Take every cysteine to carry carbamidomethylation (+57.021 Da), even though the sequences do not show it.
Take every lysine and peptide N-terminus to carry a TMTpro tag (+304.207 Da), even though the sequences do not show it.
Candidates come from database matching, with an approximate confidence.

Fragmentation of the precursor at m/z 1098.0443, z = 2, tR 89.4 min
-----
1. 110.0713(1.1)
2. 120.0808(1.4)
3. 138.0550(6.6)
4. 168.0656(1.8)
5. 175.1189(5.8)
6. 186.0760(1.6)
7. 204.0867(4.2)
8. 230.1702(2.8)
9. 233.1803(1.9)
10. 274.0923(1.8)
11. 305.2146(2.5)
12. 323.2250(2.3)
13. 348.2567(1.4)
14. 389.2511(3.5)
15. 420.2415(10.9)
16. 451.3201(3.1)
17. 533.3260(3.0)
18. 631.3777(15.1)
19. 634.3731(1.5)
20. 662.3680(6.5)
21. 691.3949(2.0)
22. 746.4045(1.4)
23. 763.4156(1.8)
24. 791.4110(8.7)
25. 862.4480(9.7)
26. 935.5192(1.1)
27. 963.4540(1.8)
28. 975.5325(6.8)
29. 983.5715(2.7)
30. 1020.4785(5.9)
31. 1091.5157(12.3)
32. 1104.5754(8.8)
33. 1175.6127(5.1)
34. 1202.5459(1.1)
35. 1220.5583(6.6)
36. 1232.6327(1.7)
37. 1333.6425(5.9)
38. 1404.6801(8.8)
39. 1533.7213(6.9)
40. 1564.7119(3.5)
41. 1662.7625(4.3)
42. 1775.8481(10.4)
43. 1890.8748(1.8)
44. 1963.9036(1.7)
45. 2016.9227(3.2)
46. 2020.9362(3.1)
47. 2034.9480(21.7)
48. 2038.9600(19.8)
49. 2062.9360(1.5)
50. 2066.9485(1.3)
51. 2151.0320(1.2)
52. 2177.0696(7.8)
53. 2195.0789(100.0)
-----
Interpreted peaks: y(1) at 175.1189; cleaved tag at 305.2146; y(3) at 389.2511; b(1) at 420.2415; b(2) at 533.3260; y(5) at 631.3777; a(3) at 634.3731; b(3) at 662.3680; y(6) at 746.4045; a(4) at 763.4156; b(4) at 791.4110; b(5) at 862.4480; y(8) at 963.4540; b(6) at 975.5325; y(9) at 1020.4785; y(10) at 1091.5157; b(7) at 1104.5754; b(8) at 1175.6127; y(11)-18 at 1202.5459; y(11) at 1220.5583; b(9) at 1232.6327; y(12) at 1333.6425; y(13) at 1404.6801; y(14) at 1533.7213; b(12) at 1564.7119; y(15) at 1662.7625; y(16) at 1775.8481; p at 2195.0789
Hits:
  DLEEALEAGGCDLETLR: confident
Error: -0.4 ppm
Bond coverage: 13 of 16
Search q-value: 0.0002
Source protein: TBC1 domain family member 23 (Tbc1d23, D4AAH9)
Precursor neutral mass: 2194.074 Da
Order not shown by the fragments: G10-C11, L13-E14, T15-L16

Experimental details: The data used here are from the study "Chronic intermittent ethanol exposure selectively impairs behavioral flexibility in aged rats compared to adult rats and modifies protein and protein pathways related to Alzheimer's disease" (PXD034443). The sample under study is from Rattus norvegicus. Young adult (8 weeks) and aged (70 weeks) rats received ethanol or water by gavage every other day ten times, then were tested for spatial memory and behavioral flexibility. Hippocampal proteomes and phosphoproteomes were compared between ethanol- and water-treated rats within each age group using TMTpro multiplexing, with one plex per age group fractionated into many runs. The sample: material: hippocampus; time: aged (70 weeks old at start); tmt mix: ethanol gavage and water gavage rats; fraction: 7. The protein sample was treated with trypsin for digestion. Instrument | Q Exactive HF.